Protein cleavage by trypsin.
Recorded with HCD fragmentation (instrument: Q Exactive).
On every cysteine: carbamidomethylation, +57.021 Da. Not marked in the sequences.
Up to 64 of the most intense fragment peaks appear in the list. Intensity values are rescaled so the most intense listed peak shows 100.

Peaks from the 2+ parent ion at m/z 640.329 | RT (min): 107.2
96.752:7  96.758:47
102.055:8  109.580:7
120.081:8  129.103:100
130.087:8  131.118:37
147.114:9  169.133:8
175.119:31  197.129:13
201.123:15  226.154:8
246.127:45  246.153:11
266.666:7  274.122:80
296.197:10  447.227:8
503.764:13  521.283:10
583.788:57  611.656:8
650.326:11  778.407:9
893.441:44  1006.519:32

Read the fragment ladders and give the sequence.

For precursor m/z 640.329 and charge 2+: neutral mass 1278.643 Da.

With water plus a proton (19.018) as the starting point, the y ladder from the C-terminus reads:
y1 175.119: +156.101 = R
y2 246.153: +71.034 = A
y4 521.283: +275.130 = a gap, perhaps F + Q, or K + M(+15.99)
y5 650.326: +129.043 = E
y6 778.407: +128.081 = K
y7 893.441: +115.034 = D
y8 1006.519: +113.078 = L/I
Interval from the last y ion to the full peptide (MH+): 273.13 = a gap, perhaps C(+57.02) + L/I

Reading, N- to C-terminus: <273.13>LDKE<275.130>AR (unresolved stretches are given as masses). Read L as L or I.

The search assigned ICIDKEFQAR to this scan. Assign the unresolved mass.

The gap of 273.13 is IC(+57.02), calculated 273.115.
The gap of 275.130 is FQ, calculated 275.127.
The peptide's calculated mass is 1278.639 Da.

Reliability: 0.99
What each peak is: 175.12 y1, 246.15 y2, 521.28 y4, 650.33 y5, 778.41 y6, 893.44 y7, 447.23 y7^2+, 1006.52 y8, 503.76 y8^2+, 583.79 y9^2+, 274.12 b2, 246.13 a2, 102.06 immonium E, 120.08 immonium F